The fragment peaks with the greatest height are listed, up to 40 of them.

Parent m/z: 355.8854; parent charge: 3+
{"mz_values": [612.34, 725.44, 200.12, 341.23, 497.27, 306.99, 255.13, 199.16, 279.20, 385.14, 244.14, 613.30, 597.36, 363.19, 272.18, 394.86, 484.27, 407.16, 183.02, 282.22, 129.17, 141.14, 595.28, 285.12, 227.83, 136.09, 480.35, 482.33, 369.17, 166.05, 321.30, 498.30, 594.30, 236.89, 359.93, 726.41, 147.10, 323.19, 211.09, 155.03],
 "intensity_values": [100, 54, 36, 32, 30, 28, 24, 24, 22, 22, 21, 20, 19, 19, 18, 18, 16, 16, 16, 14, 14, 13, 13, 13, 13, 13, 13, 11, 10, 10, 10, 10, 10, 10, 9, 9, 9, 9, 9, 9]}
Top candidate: NLIIDRPPK (very high)
Elemental formula: C48H84N14O13
Monoisotopic mass: 1064.6342 Da
Precursor error: +0.1 ppm
Share of listed intensity explained: 54%
Backbone bonds with an ion: 4 of 8
Measured neutral mass: 1064.634 Da
Stretches of unproven order: N1-I4, R6-P7
Peak annotations: 612.34 -> y5 | 725.44 -> y6 or b6 | 200.12 -> a2 | 341.23 -> y3 or b3 | 497.27 -> y4 | 306.99 -> y5²⁺ | 244.14 -> y2 | 613.30 -> y5+i | 363.19 -> y6²⁺ or b6²⁺ | 595.28 -> y5-NH3 | 285.12 -> b5²⁺ | 227.83 -> b4²⁺ | 498.30 -> y4+i | 147.10 -> y1 | 323.19 -> b3-H2O or y3-H2O | 211.09 -> b2-NH3

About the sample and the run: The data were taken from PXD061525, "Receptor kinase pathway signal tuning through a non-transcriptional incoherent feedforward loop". The sample originates from Arabidopsis thaliana. Experimental condition: treatment: CLE45 peptide; material: roots; dose: 20 nM; time: 3 h treatment; extract: anti-GFP immunoprecipitate, gel lane 15-250 kDa. For digestion, trypsin was used. The experiment used Orbitrap Fusion as its mass spectrometer. The fragment scans are low resolution (about ±0.5 m/z).